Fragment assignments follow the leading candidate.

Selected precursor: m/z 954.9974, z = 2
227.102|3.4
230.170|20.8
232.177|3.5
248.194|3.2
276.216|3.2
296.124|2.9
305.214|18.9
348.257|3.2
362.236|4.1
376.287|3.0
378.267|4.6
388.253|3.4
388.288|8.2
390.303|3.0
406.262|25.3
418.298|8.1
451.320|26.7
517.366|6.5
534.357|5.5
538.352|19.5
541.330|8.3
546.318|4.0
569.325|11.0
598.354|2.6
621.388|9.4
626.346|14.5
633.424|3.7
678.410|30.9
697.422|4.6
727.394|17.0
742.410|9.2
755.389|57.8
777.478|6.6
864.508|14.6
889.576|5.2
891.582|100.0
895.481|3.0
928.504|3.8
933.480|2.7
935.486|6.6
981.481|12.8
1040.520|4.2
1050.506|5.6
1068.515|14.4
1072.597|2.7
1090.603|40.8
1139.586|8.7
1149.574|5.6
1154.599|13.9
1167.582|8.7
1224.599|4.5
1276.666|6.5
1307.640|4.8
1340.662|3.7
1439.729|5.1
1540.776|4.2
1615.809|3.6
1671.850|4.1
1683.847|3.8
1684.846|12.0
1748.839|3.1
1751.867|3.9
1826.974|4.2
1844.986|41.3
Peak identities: 451.320 is y1; 538.352 is y2; 742.410 is y4; 928.504 is y6; 1154.599 is y8; 1340.662 is y10; 406.262 is b1; 569.325 is b2; 626.346 is b3; 755.389 is b4; 981.481 is b6; 1068.515 is b7; 1167.582 is b8; 1224.599 is b9; 621.388 is y3-CH4SO; 678.410 is y4-CH4SO; 777.478 is y5-CH4SO; 864.508 is y6-CH4SO; 1040.520 is y7-NH3; 1090.603 is y8-CH4SO; 1276.666 is y10-CH4SO; 1439.729 is y11-CH4SO; 1050.506 is b7-H2O; 1149.574 is b8-H2O; 1307.640 is b10-CH4SO; 378.267 is a1; 541.330 is a2; 598.354 is a3; 727.394 is a4; 1139.586 is a8; 305.214 is tag ion
Suggested sequence: [TMTpro]-TYGEPESVGM[Oxidation]SK[TMTpro]
P(correct): 99%
Monoisotopic mass: 1907.9796 Da; Error: +0.4 ppm; Matched intensity: 59%; Cleavages seen: 10 of 11; Residues whose order the peaks leave open: P5-E6

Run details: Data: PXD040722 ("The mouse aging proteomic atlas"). Origin (species): Mus musculus. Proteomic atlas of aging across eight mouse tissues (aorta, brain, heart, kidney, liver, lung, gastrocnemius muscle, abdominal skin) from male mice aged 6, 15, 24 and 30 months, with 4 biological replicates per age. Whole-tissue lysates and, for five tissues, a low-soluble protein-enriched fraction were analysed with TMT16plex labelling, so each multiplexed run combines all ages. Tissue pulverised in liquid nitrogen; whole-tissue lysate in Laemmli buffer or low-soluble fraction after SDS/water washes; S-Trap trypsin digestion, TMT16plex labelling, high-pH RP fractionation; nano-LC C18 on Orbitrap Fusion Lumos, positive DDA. Sample conditions: strain: C57BL/6J; genotype: wild type; mixed in run: ages 6, 15, 24 and 30 months. Digestion: trypsin. Instrument: Orbitrap Fusion Lumos.